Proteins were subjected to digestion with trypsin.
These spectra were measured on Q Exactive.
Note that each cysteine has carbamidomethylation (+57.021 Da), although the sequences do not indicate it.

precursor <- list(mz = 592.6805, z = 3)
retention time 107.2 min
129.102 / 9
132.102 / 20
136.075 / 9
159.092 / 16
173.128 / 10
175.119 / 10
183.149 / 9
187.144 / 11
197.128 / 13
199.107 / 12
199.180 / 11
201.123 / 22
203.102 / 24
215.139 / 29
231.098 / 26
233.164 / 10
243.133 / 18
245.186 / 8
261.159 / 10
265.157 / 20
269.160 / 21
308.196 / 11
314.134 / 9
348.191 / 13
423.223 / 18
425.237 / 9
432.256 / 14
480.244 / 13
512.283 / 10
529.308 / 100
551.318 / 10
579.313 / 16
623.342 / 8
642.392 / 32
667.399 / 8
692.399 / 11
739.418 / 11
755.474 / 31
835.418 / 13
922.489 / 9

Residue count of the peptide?
It contains 17 residues.

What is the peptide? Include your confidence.
ELVTPPLDGVILPGVTR 99%

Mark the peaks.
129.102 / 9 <n/a>
132.102 / 20 <n/a>
136.075 / 9 <n/a>
159.092 / 16 <n/a>
173.128 / 10 <internal VT-28>
175.119 / 10 <y1>
183.149 / 9 <n/a>
187.144 / 11 <n/a>
197.128 / 13 <n/a>
199.107 / 12 <internal TP>
199.180 / 11 <n/a>
201.123 / 22 <internal VT>
203.102 / 24 <n/a>
215.139 / 29 <a2>
231.098 / 26 <n/a>
233.164 / 10 <n/a>
243.133 / 18 <b2>
245.186 / 8 <n/a>
261.159 / 10 <n/a>
265.157 / 20 <y5^2>
269.160 / 21 <n/a>
308.196 / 11 <internal PPL>
314.134 / 9 <n/a>
348.191 / 13 <n/a>
423.223 / 18 <internal PPLD>
425.237 / 9 <b4-18>
432.256 / 14 <y4>
480.244 / 13 <internal PPLDG>
512.283 / 10 <y5-17>
529.308 / 100 <y5>
551.318 / 10 <n/a>
579.313 / 16 <internal PPLDGV>
623.342 / 8 <n/a>
642.392 / 32 <y6>
667.399 / 8 <y13^2>
692.399 / 11 <n/a>
739.418 / 11 <n/a>
755.474 / 31 <y7>
835.418 / 13 <n/a>
922.489 / 9 <b9>